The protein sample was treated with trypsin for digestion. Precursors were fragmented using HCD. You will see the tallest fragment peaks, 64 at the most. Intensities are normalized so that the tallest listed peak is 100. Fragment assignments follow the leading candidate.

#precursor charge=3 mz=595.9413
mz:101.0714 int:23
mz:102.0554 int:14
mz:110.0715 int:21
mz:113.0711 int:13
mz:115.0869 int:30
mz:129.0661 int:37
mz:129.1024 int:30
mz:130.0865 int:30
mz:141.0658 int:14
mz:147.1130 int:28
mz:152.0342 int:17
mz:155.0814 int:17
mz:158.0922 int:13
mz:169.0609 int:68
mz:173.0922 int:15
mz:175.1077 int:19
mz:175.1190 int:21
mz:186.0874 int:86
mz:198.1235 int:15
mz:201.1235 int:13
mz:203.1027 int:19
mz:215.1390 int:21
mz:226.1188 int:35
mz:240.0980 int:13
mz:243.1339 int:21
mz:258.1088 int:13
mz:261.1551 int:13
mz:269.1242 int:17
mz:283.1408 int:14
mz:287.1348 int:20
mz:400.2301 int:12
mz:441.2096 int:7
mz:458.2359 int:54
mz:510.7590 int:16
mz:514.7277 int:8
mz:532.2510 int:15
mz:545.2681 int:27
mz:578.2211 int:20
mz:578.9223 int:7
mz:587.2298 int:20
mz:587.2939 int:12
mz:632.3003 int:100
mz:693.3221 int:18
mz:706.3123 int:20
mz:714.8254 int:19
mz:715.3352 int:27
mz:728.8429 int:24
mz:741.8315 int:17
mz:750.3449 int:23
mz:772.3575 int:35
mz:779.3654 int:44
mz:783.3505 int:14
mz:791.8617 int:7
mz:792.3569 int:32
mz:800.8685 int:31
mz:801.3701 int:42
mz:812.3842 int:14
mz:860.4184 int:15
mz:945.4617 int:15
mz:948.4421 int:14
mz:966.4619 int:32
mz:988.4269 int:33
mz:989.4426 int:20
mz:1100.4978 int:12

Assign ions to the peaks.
{"175.1190": "y1", "458.2359": "y4", "545.2681": "y5", "632.3003": "y6", "714.8254": "y13++", "750.3449": "y14++", "800.8685": "y15++", "186.0874": "b2", "287.1348": "b3", "741.8315": "b15++", "441.2096": "y4-NH3", "1100.4978": "y10-NH3", "706.3123": "y13-NH3++", "791.8617": "y15-H2O++", "792.3569": "y15-NH3++", "169.0609": "b2-NH3", "269.1242": "b3-H2O", "158.0922": "a2", "101.0714": "imm(Q)", "102.0554": "imm(E)", "110.0715": "imm(H)", "801.3701": "y15++ iso1"}

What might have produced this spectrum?
- GQTASSHEQ(deam)ARSSPGER, 0.95

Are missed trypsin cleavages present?
The peptide has 1, after R11.